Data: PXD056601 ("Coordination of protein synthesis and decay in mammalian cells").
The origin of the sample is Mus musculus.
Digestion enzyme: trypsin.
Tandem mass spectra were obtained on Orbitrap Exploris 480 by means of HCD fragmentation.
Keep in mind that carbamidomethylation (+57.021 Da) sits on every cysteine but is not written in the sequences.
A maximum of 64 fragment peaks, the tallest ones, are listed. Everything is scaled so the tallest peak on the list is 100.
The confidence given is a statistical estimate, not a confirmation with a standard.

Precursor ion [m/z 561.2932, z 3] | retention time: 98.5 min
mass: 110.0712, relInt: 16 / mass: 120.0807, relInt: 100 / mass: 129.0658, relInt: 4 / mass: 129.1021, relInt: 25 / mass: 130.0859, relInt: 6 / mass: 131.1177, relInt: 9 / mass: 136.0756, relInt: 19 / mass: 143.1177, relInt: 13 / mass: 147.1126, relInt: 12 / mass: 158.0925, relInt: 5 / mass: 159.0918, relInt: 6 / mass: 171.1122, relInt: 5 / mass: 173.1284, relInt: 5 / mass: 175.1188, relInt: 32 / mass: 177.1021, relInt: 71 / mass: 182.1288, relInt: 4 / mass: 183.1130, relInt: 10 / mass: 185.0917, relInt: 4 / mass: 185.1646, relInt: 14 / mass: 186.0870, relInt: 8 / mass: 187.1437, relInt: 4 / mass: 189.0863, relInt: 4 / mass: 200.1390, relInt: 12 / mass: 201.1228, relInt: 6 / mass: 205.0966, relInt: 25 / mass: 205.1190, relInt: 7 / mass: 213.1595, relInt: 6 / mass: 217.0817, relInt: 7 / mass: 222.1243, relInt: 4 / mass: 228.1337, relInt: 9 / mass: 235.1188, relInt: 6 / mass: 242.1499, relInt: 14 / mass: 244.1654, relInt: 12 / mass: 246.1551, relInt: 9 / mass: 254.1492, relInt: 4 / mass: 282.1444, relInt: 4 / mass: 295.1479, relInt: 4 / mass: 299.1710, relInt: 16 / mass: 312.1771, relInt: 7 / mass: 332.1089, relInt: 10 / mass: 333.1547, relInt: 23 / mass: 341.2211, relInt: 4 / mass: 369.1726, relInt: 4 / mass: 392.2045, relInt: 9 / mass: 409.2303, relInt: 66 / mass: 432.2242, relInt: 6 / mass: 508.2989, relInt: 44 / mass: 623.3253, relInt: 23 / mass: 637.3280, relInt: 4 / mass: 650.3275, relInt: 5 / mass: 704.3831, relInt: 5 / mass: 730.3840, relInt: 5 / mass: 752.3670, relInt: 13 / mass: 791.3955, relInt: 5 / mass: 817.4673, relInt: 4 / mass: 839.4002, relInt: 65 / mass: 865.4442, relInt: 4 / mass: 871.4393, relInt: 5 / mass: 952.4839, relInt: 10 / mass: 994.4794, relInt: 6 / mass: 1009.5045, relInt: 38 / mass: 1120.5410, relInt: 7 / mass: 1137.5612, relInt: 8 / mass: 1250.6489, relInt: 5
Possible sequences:
1. GFQVLQGISEDVPHR (prob. 0.99)
Modified residues: none
Monoisotopic mass: 1680.8584 Da
Intensity explained: 81%
Bonds covered: 13 of 14
Protein: Integrator complex subunit 6 (Ints6, Q6PCM2)
Protein's organism: Mus musculus
Precursor neutral mass: 1680.858 Da
Order taken from the database: G1-F2
Assignments: 110.0712 is immonium H, 120.0807 is immonium F, 143.1177 is internal-GI-CO, 158.0925 is y1-NH3, 171.1122 is internal-GI, 173.1284 is internal-IS-CO, 175.1188 is y1, 177.1021 is a2, 183.1130 is internal-IS-H2O, 185.1646 is internal-VL-CO, 186.0870 is internal-QG, 189.0863 is internal-SE-CO, 200.1390 is internal-QV-CO, 201.1228 is internal-IS, 205.0966 is b2, 205.1190 is y3^2, 213.1595 is internal-VL, 217.0817 is internal-SE, 228.1337 is internal-QV, 235.1188 is internal-PH, 242.1499 is internal-LQ, 295.1479 is y2-NH3, 299.1710 is internal-LQG, 312.1771 is y2, 332.1089 is internal-SED, 333.1547 is b3, 392.2045 is y3-NH3, 409.2303 is y3, 432.2242 is b4, 508.2989 is y4, 623.3253 is y5, 730.3840 is b7, 752.3670 is y6, 839.4002 is y7, 952.4839 is y8, 1009.5045 is y9, 1120.5410 is y10-NH3, 1137.5612 is y10, 1250.6489 is y11